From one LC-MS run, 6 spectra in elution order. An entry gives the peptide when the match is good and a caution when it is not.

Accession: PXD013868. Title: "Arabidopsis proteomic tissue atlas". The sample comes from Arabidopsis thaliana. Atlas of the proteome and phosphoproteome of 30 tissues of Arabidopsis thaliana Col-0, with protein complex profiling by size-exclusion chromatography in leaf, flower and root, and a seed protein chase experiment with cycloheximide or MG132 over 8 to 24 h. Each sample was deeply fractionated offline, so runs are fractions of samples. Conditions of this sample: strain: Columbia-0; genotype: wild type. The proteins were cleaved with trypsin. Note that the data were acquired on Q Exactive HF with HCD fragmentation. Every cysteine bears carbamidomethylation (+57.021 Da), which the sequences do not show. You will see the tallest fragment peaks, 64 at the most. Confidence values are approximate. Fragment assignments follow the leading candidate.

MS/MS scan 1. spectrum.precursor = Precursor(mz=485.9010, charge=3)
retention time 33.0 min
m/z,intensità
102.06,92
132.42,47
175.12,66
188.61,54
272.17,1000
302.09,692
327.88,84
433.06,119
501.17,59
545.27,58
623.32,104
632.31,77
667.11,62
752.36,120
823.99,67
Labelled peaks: 175.12 (y1+ +R), 272.17 (y2+ +P), 545.27 (y5+ +ASD), 632.31 (y6+ +S), 623.32 (b6+), 752.36 (b7+ +E), 102.06 (immonium E)
Best match: HAETLAEASASDPR with an M+1 precursor (prob. 90%)
Residues whose order the peaks leave open: H1-A6, A10-D12

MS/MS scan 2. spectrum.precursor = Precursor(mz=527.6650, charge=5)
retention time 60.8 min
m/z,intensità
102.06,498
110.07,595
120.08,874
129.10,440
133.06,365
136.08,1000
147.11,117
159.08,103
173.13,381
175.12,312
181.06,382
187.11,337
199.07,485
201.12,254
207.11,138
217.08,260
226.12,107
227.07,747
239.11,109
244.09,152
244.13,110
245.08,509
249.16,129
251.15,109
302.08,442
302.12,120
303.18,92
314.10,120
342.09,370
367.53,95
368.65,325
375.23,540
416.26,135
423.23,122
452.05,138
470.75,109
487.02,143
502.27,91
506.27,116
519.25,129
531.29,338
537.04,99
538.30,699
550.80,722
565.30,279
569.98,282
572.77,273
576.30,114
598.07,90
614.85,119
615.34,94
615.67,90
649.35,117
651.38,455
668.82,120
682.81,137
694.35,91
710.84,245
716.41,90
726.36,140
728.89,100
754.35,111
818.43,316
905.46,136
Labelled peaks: 175.12 (y1+ +R), 375.23 (y3+ +LS), 538.30 (y4+ +Y), 651.38 (y5+ +L), 423.23 (y7++ +GH), 502.27 (y9++ +SA), 550.80 (y10++ +P), 367.53 (y10+++), 614.85 (y11++ +K), 728.89 (y13++ +ID), 615.34 (y16+++ +HHI), 245.08 (b2+ +ED), 227.07 (b2-H2O+), 342.09 (b3-H2O+), 102.06 (a1+), 217.08 (a2+), 159.08 (int(SA)), 173.13 (int(SI-CO)), 201.12 (int(SI)), 239.11 (int(TH)), 244.13 (int(DK)), 251.15 (int(HI)), 110.07 (immonium H), 136.08 (immonium Y)
Best match: EDDESITHHIIDKPSAGHLYLSR with an M+1 precursor (prob. 99%)
Residues whose order the peaks leave open: E1-D2, D3-T7, H8-I10, I11-D12, S15-A16, G17-H18, L21-S22

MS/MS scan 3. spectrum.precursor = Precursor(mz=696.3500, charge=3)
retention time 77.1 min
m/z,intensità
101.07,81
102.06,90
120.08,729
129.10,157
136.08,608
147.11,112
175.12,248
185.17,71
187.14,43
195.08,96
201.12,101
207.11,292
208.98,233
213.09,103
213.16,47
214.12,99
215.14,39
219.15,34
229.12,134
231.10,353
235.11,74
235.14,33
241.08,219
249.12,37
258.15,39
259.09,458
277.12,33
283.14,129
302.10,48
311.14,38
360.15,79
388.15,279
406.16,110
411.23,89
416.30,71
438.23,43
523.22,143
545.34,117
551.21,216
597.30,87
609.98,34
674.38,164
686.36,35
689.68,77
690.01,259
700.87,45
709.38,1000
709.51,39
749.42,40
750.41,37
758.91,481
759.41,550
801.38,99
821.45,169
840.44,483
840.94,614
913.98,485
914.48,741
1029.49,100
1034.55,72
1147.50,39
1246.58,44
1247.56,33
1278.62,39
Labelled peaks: 175.12 (y1+ +R), 416.30 (y3+ +IK), 545.34 (y4+ +E), 674.38 (y5+ +E), 821.45 (y6+ +F), 411.23 (y6++), 709.38 (y11++), 758.91 (y12++ +V), 840.44 (y13++ +Y), 913.98 (y14++ +F), 259.09 (b2+ +EE), 406.16 (b3+ +F), 700.87 (y11-NH3++), 241.08 (b2-H2O+), 388.15 (b3-H2O+), 551.21 (b4-H2O+), 1147.50 (b9-H2O+), 1246.58 (b10-H2O+), 1247.56 (b10-NH3+), 102.06 (a1+), 231.10 (a2+), 689.68 (parent-H2O+++), 690.01 (parent-NH3+++), 201.12 (int(EV-CO)), 229.12 (int(EV)), 249.12 (int(EF-CO)), 277.12 (int(EF)), 283.14 (int(FY-CO)), 311.14 (int(FY)), 597.30 (int(PRDEV)), 120.08 (immonium F), 136.08 (immonium Y), 759.41 (y12++ isotope), 840.94 (y13++ isotope), 914.48 (y14++ isotope)
Best match: EEFYVPRDEVFEEIKR with an M+2 precursor (prob. 99%)
Residues whose order the peaks leave open: P6-V10, I14-K15

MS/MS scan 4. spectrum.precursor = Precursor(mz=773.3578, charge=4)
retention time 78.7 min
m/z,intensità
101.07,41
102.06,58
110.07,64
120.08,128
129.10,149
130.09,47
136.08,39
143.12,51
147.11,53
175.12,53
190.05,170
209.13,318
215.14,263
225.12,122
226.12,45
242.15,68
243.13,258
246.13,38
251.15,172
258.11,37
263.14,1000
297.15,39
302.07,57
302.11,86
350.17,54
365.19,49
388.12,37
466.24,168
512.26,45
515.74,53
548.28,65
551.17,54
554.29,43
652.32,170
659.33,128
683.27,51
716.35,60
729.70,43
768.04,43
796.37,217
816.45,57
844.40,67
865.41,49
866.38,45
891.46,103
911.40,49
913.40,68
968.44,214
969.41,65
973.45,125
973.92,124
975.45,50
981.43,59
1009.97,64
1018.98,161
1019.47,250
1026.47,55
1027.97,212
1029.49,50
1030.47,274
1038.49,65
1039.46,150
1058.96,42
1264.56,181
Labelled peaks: 175.12 (y1+ +R), 466.24 (y4+ +SGF), 652.32 (y5+ +W), 796.37 (y7+ +GS), 911.40 (y8+ +D), 968.44 (y9+ +G), 1039.46 (y10+ +A), 1264.56 (y12+ +PQ), 866.38 (y16++), 973.92 (y18++ +SQ), 1058.96 (y20++ +GL), 251.15 (b2+ +IH), 365.19 (b3+ +N), 512.26 (b4+ +F), 659.33 (b5+ +F), 716.35 (b6+ +G), 844.40 (b7+ +Q), 973.45 (b8+ +E), 1030.47 (b9+ +G), 515.74 (b9++), 913.40 (b16++), 350.17 (b6-NH3++), 297.15 (int(PQA)), 101.07 (immonium Q), 102.06 (immonium E), 110.07 (immonium H), 120.08 (immonium F)
Best match: IHNFFGQEGLSQDSHQPQAGDGSWSGFR with an M+1 precursor (prob. 99%)
Residues whose order the peaks leave open: I1-H2, S11-Q12, D13-Q16, P17-Q18, G22-S23, S25-F27

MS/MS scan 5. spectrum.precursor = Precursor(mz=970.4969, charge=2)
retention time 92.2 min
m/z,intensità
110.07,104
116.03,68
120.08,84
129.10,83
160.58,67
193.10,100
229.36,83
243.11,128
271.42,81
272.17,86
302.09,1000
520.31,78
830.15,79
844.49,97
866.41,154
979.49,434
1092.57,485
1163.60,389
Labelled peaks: 866.41 (b8+), 979.49 (b9+ +I), 1092.57 (b10+ +L), 1163.60 (b11+ +A), 243.11 (int(NQ)), 110.07 (immonium H)
Best match: HGSIIDDQILANQTDSVL with an M+1 precursor (prob. 60%) / other (prob. 40%)

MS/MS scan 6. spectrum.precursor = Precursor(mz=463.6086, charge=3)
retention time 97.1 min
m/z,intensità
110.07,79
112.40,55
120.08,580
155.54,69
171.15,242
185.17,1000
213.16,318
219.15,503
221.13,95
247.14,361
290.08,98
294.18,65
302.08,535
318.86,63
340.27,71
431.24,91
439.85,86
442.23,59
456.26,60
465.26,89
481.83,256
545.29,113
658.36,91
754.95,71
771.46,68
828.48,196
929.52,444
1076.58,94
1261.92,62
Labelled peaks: 294.18 (y2+ +FK), 431.24 (y3+ +H), 545.29 (y4+ +N), 658.36 (y5+ +L), 771.46 (y6+ +L), 828.48 (y7+ +G), 929.52 (y8+ +T), 465.26 (y8++), 1076.58 (y9+ +F), 213.16 (b2+ +IV), 456.26 (y8-H2O++), 185.17 (a2+), 219.15 (int(VF-CO)), 247.14 (int(VF)), 110.07 (immonium H), 120.08 (immonium F)
Best match: IVVFTGLLNHFK with an M+1 precursor (prob. 99%)
Residues whose order the peaks leave open: I1-V2, F11-K12